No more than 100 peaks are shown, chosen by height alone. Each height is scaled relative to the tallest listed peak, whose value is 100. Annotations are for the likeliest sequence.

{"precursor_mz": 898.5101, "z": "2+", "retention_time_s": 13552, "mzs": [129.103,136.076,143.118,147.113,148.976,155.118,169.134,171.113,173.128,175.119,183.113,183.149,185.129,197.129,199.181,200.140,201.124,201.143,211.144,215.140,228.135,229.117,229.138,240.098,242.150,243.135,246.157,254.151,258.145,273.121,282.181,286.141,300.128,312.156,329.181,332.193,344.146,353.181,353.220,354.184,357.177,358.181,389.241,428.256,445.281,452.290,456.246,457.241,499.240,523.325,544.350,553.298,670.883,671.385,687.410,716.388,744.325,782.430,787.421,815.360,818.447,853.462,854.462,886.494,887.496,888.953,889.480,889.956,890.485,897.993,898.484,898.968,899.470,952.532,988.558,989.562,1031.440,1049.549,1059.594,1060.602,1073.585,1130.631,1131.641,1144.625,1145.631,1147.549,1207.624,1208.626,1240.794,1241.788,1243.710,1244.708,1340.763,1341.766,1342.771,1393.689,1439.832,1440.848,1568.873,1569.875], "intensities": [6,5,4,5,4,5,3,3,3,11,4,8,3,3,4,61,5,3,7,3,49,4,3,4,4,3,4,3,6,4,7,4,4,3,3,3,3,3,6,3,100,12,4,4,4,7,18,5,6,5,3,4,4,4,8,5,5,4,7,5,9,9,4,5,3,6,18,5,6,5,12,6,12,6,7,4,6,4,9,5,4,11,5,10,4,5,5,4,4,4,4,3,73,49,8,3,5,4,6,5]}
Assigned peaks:
y1 147.113
y3 389.241
y7 687.410
y8 818.447
y9 889.480
y10 988.558
y11 1059.594
y12 1130.631
y13 1243.710
y14 1340.763
y14^2+ 670.883
y15 1439.832
y16 1568.873
b2 228.135
b3 357.177
b4 456.246
b5 553.298
y1-18 129.103
y2-18 258.145
a2 200.140
a3 329.181
internal AV-28 143.118
internal VP-28 169.134
internal AV 171.113
internal PI-28 183.149
internal IA 185.129
internal VP 197.129
internal EV-28 201.124
internal PI 211.144
internal IE-28 215.140
internal EV 229.117
internal AAV 242.150
internal IE 243.135
internal PIA 282.181
internal PIAA 353.220
internal PIAAV 452.290
internal PIAAVA 523.325
a2 isotope 201.143
b2 isotope 229.138
b3 isotope 358.181
y14^2+ isotope 671.385
y9 isotope 890.485
y10 isotope 989.562
y11 isotope 1060.602
y12 isotope 1131.641
y13 isotope 1244.708
y14 isotope 1341.766
y14 2nd isotope 1342.771
y15 isotope 1440.848
y16 isotope 1569.875
Top candidate: [Carbamidomethyl]-GIEVPIAAVAMGAAVIEK [0.40]
Measured neutral mass: 1795.006 Da

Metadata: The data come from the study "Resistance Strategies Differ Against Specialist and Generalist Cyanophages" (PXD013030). Sample details: organism: Synechococcus; treatment: cyanophage infection. Protease: trypsin. These are HCD spectra acquired on Q Exactive.